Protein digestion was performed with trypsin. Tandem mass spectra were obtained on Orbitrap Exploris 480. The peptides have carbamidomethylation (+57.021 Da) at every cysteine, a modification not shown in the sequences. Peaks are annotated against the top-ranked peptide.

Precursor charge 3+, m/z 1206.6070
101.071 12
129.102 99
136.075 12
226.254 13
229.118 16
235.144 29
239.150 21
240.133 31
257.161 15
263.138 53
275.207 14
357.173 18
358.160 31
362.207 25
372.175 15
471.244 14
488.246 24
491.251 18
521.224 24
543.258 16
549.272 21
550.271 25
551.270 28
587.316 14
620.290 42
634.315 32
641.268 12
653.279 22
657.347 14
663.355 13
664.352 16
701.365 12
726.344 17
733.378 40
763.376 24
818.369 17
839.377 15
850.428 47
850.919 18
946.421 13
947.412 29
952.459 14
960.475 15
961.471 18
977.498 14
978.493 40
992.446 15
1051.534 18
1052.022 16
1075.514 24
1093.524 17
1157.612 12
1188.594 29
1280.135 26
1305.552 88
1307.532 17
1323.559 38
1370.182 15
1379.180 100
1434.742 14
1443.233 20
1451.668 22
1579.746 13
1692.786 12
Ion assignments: 101.071: imm Q, 129.102: y1-H2O, 136.075: imm Y, 229.118: int. VE, 235.144: a2, 257.161: int. QK, 263.138: b2, 275.207: y2, 358.160: int. VEE, 362.207: b3, 372.175: int. EEL, 471.244: b8-NH3(2+), 491.251: b4, 521.224: int. YVEE, 620.290: b5, 653.279: y10-H2O(2+), 726.344: y11(2+), 733.378: b6, 763.376: y6, 850.428: b15(2+), 992.446: y8, 1280.135: y21(2+), 1305.552: y10-H2O, 1323.559: y10, 1370.182: y23-H2O(2+), 1379.180: y23(2+), 1443.233: y24(2+), 1451.668: y11, 1579.746: y12, 1692.786: y13
Putative peptide: VYVEELKPTPEGDLEILLQKW(+15.99)ENDECAQKK
How sure: leaning, 75%
Alternatives: none
Observed mass: 3616.799 Da